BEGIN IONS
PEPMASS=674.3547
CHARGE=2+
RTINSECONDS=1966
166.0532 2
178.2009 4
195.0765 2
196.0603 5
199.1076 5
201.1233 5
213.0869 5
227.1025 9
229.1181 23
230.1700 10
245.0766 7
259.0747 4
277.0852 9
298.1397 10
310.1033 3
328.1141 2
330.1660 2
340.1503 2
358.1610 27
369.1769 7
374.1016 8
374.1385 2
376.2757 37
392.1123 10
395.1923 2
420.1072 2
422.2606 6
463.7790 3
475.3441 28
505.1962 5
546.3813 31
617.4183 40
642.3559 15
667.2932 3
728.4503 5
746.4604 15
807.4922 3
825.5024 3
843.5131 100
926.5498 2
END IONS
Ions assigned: 376.2757 -> y1 +K[TMT6plex] | 475.3441 -> y2 +V | 546.3813 -> y3 +A | 617.4183 -> y4 +A | 746.4604 -> y5 +E | 843.5131 -> y6 +P | 422.2606 -> y6^2+ | 229.1181 -> b2 +ID | 358.1610 -> b3 +E | 505.1962 -> b4 +M[Oxidation] | 728.4503 -> y5-H2O | 825.5024 -> y6-H2O | 926.5498 -> y7-CH4SO | 340.1503 -> b3-H2O | 667.2932 -> b6-CH4SO | 201.1233 -> a2 | 330.1660 -> a3 | 642.3559 -> prec-CH4SO^2+ | 199.1076 -> internal PE-CO | 227.1025 -> internal PE | 245.0766 -> internal DE | 259.0747 -> internal EM[Oxidation]-H2O | 277.0852 -> internal EM[Oxidation] | 298.1397 -> internal PEA | 369.1769 -> internal PEAA | 374.1016 -> internal DEM[Oxidation]-H2O | 374.1385 -> internal EM[Oxidation]P | 392.1123 -> internal DEM[Oxidation] | 230.1700 -> cleaved tag
Match: IDEM[Oxidation]PEAAVK[TMT6plex]
Assignment confidence: 0.99
Elemental formula: C55[13C]4H99N12[15N]O20S
Calculated monoisotopic mass: 1346.6955 Da
Matched intensity: 93%
Backbone bonds with an ion: 8 of 9
From protein: Hepatoma-derived growth factor (Hdgf, P51859)
Precursor neutral mass: 1346.695 Da

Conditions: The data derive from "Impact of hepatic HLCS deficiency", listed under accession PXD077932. The sample comes from Mus musculus. Conditions of this sample: run type: fraction series; material: liver; genotype: Hlcs floxed; time: 24 h fasted; tmt mix: eGFP-injected control and iCre-injected Hlcs liver knockout; fraction: 16. Protease for the digest: trypsin. Fragmentation was carried out by HCD, with Orbitrap Fusion Lumos as the instrument.